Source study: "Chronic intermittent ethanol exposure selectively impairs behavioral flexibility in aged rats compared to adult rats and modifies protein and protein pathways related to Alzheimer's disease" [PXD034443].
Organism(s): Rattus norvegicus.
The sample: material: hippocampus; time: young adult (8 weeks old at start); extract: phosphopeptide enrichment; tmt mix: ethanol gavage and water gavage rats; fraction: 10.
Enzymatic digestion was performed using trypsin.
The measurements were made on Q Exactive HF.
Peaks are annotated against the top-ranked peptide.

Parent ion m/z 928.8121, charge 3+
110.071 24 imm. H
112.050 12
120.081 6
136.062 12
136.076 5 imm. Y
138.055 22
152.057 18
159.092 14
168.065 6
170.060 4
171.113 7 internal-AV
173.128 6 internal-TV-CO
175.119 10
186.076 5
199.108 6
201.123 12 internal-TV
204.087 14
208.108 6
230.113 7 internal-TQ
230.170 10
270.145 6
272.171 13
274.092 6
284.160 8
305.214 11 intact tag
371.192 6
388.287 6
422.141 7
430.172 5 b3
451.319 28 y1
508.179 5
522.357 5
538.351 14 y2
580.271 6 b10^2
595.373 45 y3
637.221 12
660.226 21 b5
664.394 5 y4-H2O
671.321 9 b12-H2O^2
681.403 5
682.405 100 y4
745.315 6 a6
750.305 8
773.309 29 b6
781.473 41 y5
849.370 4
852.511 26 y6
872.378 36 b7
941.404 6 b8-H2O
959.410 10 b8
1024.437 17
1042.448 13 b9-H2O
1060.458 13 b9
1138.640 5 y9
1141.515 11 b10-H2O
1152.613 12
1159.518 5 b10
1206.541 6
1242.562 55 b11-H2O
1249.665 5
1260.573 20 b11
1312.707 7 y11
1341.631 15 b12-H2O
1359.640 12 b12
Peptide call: YEHDDIVSTVTVLSSGTQAVSGSK(tmtpro) - high, 99%
Modifications: a TMTpro tag on K24 | Molecular formula: C113[13C]7H195N29[15N]2O44 | Error: -0.2 ppm | Explained intensity: 69% | Bond coverage: 17 of 23 | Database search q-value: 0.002 | Source protein: Methylosome protein WDR77 (Wdr77, Q4QR85) | Organism: Rattus norvegicus | Stretches of unproven order: Y1-H3, G16-Q18